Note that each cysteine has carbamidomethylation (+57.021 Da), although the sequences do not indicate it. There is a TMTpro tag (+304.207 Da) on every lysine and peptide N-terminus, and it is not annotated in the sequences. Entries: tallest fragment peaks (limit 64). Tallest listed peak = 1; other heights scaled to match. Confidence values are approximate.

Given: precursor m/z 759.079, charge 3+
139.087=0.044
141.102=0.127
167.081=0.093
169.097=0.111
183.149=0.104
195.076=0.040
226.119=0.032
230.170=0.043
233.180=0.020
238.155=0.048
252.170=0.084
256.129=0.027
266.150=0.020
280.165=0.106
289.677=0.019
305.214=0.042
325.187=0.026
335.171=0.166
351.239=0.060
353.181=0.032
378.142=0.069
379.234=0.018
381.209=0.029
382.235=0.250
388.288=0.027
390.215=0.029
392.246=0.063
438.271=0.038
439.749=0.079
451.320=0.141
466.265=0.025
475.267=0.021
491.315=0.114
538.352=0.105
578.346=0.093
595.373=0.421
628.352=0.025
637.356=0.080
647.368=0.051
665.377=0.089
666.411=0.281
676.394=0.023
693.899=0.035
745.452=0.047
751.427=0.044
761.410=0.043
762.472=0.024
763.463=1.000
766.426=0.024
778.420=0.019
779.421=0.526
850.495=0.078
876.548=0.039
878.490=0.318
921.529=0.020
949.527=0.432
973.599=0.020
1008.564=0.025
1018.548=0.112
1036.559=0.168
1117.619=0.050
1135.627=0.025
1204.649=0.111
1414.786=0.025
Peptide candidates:
1. SVSSNVASVS[Phospho]PIPAGSK, confident, 99%
Modified residues: phosphorylation on S10 | Theoretical neutral mass: 2274.2118 Da | Share of listed intensity explained: 79% | Bond coverage: 16 of 16 | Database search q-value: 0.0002 | Protein's organism: Homo sapiens | Precursor neutral mass: 2274.215 Da
Peaks accounted for:
- 141.102: PA-CO internal
- 169.097: PA internal
- 226.119: PAG internal
- 289.677: y(3)-NH3 2+
- 305.214: tag ion
- 378.142: S[Phospho]PI internal
- 379.234: PIPA internal
- 382.235: y(5) 2+
- 392.246: b(1)
- 451.320: y(1)
- 491.315: b(2)
- 538.352: y(2)
- 578.346: b(3)
- 595.373: y(3)
- 647.368: b(4)-H2O
- 665.377: b(4)
- 666.411: y(4)
- 745.452: y(5)-H2O
- 751.427: a(5)
- 761.410: b(5)-H2O
- 763.463: y(5)
- 779.421: b(5)
- 850.495: a(6)
- 876.548: y(6)
- 878.490: b(6)
- 921.529: a(7)
- 949.527: b(7)
- 973.599: y(7)
- 1008.564: a(8)
- 1018.548: b(8)-H2O
- 1036.559: b(8)
- 1117.619: b(9)-H2O
- 1135.627: b(9)
- 1204.649: b(10)-H3PO4
- 1414.786: b(12)-H3PO4

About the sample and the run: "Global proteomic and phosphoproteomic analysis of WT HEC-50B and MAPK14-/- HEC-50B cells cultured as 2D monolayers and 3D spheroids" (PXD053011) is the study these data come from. The sample was prepared from Homo sapiens. The sample: strain: HEC-50B; material: cells; time: 12 days culture; extract: phosphopeptides (Fe-NTA enrichment); mixed conditions: wild type and MAPK14 knockout, 2D monolayer and 3D spheroid; fraction: 4. Digestion was done with trypsin. Which instrument and fragmentation? Orbitrap Exploris 480 and HCD.